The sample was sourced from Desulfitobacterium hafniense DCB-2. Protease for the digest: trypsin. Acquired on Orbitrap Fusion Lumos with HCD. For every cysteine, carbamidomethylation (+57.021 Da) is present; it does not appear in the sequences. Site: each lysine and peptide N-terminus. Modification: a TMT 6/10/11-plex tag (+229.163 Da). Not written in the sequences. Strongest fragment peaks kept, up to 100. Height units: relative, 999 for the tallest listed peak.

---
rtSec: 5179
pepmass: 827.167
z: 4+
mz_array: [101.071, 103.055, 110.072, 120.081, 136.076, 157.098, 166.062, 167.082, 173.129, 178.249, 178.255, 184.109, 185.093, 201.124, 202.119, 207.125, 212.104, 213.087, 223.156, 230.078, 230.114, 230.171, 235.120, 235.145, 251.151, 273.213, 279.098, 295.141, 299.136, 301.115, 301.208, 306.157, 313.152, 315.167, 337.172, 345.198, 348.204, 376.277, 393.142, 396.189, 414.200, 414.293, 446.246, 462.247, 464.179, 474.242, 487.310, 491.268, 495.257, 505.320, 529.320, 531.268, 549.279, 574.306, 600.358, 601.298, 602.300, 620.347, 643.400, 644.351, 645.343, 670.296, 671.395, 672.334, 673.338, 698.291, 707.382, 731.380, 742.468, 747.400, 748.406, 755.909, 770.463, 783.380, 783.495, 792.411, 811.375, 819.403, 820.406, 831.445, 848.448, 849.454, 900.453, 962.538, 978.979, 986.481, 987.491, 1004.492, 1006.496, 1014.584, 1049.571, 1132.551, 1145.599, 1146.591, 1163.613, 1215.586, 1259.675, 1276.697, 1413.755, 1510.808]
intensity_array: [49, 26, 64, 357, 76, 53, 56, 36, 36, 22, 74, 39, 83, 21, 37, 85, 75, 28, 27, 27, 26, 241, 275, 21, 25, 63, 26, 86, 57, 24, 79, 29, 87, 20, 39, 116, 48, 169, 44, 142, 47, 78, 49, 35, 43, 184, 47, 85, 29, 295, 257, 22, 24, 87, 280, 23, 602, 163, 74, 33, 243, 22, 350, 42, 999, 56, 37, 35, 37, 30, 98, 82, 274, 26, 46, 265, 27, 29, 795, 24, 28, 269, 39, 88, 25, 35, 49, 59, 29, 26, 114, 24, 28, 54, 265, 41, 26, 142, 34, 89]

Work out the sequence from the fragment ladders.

The 4+ precursor at m/z 827.167 corresponds to a neutral mass of 3304.639 Da.

In the y series, reading runs from the C-terminus and begins at water plus a proton (19.018):
y1 376.277: +357.259 = K(+229.16)
y2 505.320: +129.043 = E
y3 620.347: +115.027 = D
y4 748.406: +128.059 = Q
y5 849.454: +101.048 = T
y6 962.538: +113.084 = L/I
y7 1049.571: +87.033 = S
y8 1163.613: +114.042 = N
y9 1276.697: +113.084 = L/I
y10 1413.755: +137.058 = H
y11 1510.808: +97.053 = P
Whole peptide (MH+) minus the last y ion: 1794.84 = a gap, not read here

Series: b; read from: N-terminus; start: a proton (1.007):
b1 345.198: +344.191 = D with the terminal +229.16
b2 474.242: +129.044 = E
b3 602.300: +128.058 = Q
b4 673.338: +71.038 = A
b5 820.406: +147.068 = F
b7 1004.492: +184.086 = a mass that would fit P + S
b8 1132.551: +128.059 = Q

Across the two ladders, b 1132.551 to the complement of y 1510.808: 663.29 = a gap, not read here

Sequence with mass gaps: DEQAF<184.086>Q<663.29>PHLNSLTQDEK. L = Leu or Ile.

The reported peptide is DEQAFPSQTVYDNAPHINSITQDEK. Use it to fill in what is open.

Gap 184.086 -> PS (184.085)
Gap 663.29 -> TVYDNA (663.286)
Whole peptide: calculated 3304.625 Da, measured 3304.639.

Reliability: 99%
Fragment matches: 101.071 is immonium Q, 110.072 is immonium H, 120.081 is immonium F, 136.076 is immonium Y, 157.098 is int(PS-CO), 167.082 is int(PS-H2O), 173.129 is int(TV-CO), 185.093 is int(PS), 201.124 is int(TV), 202.119 is int(QT-CO), 207.125 is int(PH-CO), 212.104 is int(QT-H2O), 223.156 is int(HI-CO), 230.078 is int(DN), 230.114 is int(QT), 230.171 is whole tag, 235.120 is int(PH), 251.151 is int(HI), 279.098 is int(YD), 295.141 is int(PSQ-H2O), 301.115 is int(DNA), 306.157 is int(APH), 313.152 is int(PSQ), 315.167 is int(INS), 345.198 is b1+, 348.204 is int(PHI), 376.277 is y1+, 393.142 is int(YDN), 414.200 is int(PSQT), 446.246 is a2+, 462.247 is int(PHIN), 464.179 is int(YDNA), 474.242 is b2+, 487.310 is y2-H2O+, 505.320 is y2+, 549.279 is int(PHINS), 574.306 is a3+, 602.300 is b3+, 620.347 is y3+, 645.343 is a4+, 673.338 is b4+, 707.382 is y10++, 731.380 is y4-NH3+, 747.400 is y11-NH3++, 748.406 is y4+, 755.909 is y11++, 792.411 is a5+, 820.406 is b5+, 831.445 is y5-H2O+, 848.448 is y13++, 849.454 is y5+, 962.538 is y6+, 978.979 is y15-NH3++, 986.481 is b7-H2O+, 987.491 is y15++, 1004.492 is b7+, 1049.571 is y7+, 1132.551 is b8+, 1145.599 is y8-H2O+, 1146.591 is y8-NH3+, 1163.613 is y8+, 1215.586 is b9-H2O+, 1259.675 is y9-NH3+, 1276.697 is y9+, 1413.755 is y10+, 1510.808 is y11+